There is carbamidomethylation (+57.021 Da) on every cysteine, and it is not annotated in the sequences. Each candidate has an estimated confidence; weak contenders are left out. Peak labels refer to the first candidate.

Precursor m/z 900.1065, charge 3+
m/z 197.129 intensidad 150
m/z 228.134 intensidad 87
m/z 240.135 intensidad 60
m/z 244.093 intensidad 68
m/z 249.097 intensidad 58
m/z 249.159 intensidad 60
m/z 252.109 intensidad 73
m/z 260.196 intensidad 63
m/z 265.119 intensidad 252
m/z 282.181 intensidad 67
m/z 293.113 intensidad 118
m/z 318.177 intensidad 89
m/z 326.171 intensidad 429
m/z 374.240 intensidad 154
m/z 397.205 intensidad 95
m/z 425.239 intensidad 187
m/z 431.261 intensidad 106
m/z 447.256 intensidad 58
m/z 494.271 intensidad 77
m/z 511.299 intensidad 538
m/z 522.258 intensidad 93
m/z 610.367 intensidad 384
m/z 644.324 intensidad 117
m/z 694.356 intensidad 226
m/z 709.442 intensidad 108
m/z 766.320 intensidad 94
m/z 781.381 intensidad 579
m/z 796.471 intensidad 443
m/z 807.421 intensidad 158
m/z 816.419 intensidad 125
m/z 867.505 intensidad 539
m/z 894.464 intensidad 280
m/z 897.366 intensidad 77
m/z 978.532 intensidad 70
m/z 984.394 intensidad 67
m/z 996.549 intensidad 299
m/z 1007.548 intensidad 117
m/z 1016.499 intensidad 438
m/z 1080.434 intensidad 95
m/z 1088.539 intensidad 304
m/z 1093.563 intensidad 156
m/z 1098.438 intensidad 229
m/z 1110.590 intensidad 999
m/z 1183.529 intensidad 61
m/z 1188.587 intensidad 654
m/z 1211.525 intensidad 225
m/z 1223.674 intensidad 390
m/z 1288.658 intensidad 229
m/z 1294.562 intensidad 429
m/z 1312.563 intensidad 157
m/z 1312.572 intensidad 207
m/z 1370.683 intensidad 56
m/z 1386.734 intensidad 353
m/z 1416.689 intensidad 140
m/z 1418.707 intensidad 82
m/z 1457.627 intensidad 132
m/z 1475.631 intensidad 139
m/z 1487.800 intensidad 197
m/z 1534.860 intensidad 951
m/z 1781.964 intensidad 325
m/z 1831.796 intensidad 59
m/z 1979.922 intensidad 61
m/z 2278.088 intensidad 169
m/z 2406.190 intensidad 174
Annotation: 260.20 y2 +LK; 374.24 y3 +N; 511.30 y4 +H; 610.37 y5 +V; 709.44 y6 +V; 796.47 y7 +S; 867.51 y8 +A; 996.55 y9 +E; 1110.59 y10 +N; 1223.67 y11 +L; 1386.73 y12 +Y; 1487.80 y13 +T; 2278.09 y20; 2406.19 y21 +K; 293.11 b2 +YE; 522.26 b4 +KT; 766.32 b6 +ED; 897.37 b7 +M; 984.39 b8 +S; 1098.44 b9 +N; 1211.53 b10 +L; 1312.57 b11 +T; 1475.63 b12 +Y; 1831.80 b15 +LNE; 494.27 y4-NH3; 978.53 y9-H2O; 1093.56 y10-NH3; 1080.43 b9-H2O; 1294.56 b11-H2O; 1457.63 b12-H2O; 265.12 a2; 1183.53 a10; 228.13 int NL; 244.09 int NE; 252.11 int HN
Putative IDs: {"YEKTEDMSNLTYLNEASVVHNLK": "99%"}
PTMs: none; Chemical formula: C117H184N30O41S; Calculated monoisotopic mass: 2697.2956 Da; Error: +0.8 ppm; Intensity explained: 55%; Bond coverage: 19 of 22; Observed mass: 2697.298 Da

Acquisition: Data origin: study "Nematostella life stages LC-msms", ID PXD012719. Source species: Nematostella vectensis. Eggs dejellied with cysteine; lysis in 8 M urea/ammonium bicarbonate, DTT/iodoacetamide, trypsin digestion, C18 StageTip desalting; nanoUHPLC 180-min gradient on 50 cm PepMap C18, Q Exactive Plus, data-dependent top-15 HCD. Proteolysis: trypsin. Peaks come from MaxQuant's processed lists, in which most multiply charged fragments are given as 1+.